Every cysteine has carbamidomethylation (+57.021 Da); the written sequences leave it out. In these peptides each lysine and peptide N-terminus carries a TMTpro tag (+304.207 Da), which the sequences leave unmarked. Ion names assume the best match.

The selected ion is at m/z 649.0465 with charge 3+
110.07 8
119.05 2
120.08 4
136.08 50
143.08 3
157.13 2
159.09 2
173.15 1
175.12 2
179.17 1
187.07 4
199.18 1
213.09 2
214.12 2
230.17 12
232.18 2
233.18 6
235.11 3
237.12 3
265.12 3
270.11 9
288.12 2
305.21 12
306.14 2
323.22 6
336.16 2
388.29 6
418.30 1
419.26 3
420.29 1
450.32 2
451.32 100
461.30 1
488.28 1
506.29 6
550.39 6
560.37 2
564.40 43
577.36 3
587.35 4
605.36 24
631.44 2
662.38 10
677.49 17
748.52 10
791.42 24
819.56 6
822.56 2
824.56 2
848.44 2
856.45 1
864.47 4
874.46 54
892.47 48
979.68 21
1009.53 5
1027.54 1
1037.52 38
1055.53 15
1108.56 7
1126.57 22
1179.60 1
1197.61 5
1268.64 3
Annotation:
| m/z | ion |
|---|---|
| 451.32 | y1 +K |
| 564.40 | y2 +L |
| 677.49 | y3 +L |
| 748.52 | y4 +A |
| 819.56 | y5 +A |
| 419.26 | b1 +N |
| 506.29 | b2 +S |
| 605.36 | b3 +V |
| 662.38 | b4 +G |
| 791.42 | b5 +E |
| 892.47 | b6 +T |
| 1055.53 | b7 +Y |
| 1126.57 | b8 +A |
| 1197.61 | b9 +A |
| 1268.64 | b10 +A |
| 488.28 | b2-H2O |
| 587.35 | b3-H2O |
| 874.46 | b6-H2O |
| 1037.52 | b7-H2O |
| 1108.56 | b8-H2O |
| 1179.60 | b9-H2O |
| 577.36 | a3 |
| 864.47 | a6 |
| 1027.54 | a7 |
| 143.08 | int. AA |
| 187.07 | int. GE |
| 214.12 | int. AAA |
| 235.11 | int. YA |
| 237.12 | int. TY-CO |
| 265.12 | int. TY |
| 270.11 | int. GET-H2O |
| 288.12 | int. GET |
| 306.14 | int. YAA |
| 336.16 | int. TYA |
| 136.08 | imm(Y) |
| 305.21 | intact tag |
Best candidate: NSVGETYAAALLK (0.99)
Molecular formula: C75[13C]14H147N17[15N]4O26
Calculated monoisotopic mass: 1944.1177 Da
Error: -0.0 ppm
Share of listed intensity explained: 84%
Backbone bonds with an ion: 12 of 12
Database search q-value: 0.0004
Protein: Obscurin-like protein 1 (OBSL1, A0A9F2R4A6)
Residues: 85-97
Taxon: Python bivittatus
Precursor neutral mass: 1944.118 Da

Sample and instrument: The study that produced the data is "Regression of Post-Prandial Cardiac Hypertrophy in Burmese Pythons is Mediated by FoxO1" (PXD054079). This sample is of Python bivittatus origin. Sample conditions: material: heart ventricle tissue; mixed: pooled feeding timepoints (TMT multiplex). Protein cleavage by trypsin. Recorded on Q Exactive HF-X. Multiply charged fragments may be listed at their singly charged m/z, since the data were charge-deconvoluted.